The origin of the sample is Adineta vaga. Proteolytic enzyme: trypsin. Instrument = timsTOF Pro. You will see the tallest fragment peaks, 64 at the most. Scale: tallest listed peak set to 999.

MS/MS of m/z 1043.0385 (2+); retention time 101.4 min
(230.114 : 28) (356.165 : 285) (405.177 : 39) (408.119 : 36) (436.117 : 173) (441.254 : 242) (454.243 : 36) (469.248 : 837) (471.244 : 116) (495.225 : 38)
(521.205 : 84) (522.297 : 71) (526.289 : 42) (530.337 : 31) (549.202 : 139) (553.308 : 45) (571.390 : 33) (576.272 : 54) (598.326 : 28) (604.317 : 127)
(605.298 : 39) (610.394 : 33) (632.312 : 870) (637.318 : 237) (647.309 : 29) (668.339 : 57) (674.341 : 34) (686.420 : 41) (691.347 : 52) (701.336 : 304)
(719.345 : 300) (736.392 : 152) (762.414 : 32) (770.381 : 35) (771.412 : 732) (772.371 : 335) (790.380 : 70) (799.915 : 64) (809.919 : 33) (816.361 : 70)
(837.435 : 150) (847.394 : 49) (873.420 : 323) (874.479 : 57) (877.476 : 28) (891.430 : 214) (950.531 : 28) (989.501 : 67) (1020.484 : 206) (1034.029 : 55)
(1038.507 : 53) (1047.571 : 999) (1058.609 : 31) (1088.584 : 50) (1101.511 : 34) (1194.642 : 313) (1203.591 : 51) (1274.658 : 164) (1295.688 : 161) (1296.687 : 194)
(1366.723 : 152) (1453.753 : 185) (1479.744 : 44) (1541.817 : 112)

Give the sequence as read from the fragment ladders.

Neutral precursor mass: 2084.062 Da, from m/z 1043.0385 at charge 2+.

For the y series, read from the C-terminus and start from water plus a proton (19.018):
y ion 522.297: +503.279 = an open gap
y ion 637.318: +115.021 = D
y ion 736.392: +99.074 = V
y ion 837.435: +101.043 = T
y ion 950.531: +113.096 = L/I
y ion 1047.571: +97.040 = P
y ion 1194.642: +147.071 = F
y ion 1295.688: +101.046 = T
y ion 1366.723: +71.035 = A
y ion 1453.753: +87.030 = S
Mass difference, last y ion to MH+: 631.32 = an open gap

b series, read from the N-terminus, beginning at a proton (1.007):
b ion 356.165: +355.158 = an open gap
b ion 469.248: +113.083 = L/I
b ion 632.312: +163.064 = Y
b ion 719.345: +87.033 = S
b ion 790.380: +71.035 = A
b ion 891.430: +101.050 = T
b ion 1038.507: +147.077 = F

Putting the steps together: [355.158]LYSATFPLTVD[503.279]. This is not a full sequence. Each L may be isoleucine.

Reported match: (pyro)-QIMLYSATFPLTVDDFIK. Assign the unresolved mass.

Gap 355.158 -> (pyro)-QIM (355.157)
Gap 503.279 -> DFIK (503.274)
Its calculated mass is 2084.054 Da, and the precursor gives 2084.062.

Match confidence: near certain, 99%
Assignments: 522.297 -> y(4) | 637.318 -> y(5) | 736.392 -> y(6) | 837.435 -> y(7) | 950.531 -> y(8) | 1047.571 -> y(9) | 1194.642 -> y(10) | 1295.688 -> y(11) | 1366.723 -> y(12) | 1453.753 -> y(13) | 356.165 -> b(3) | 469.248 -> b(4) | 632.312 -> b(5) | 719.345 -> b(6) | 790.380 -> b(7) | 891.430 -> b(8) | 1038.507 -> b(9) | 799.915 -> y(14)-18^2+ | 701.336 -> b(6)-18 | 772.371 -> b(7)-18 | 873.420 -> b(8)-18 | 1020.484 -> b(9)-18 | 441.254 -> a(4) | 604.317 -> a(5) | 691.347 -> a(6) | 1034.029 -> parent-18^2+ | 495.225 -> internal MLYS | 526.289 -> internal PLTVD | 1296.687 -> y(11) M+1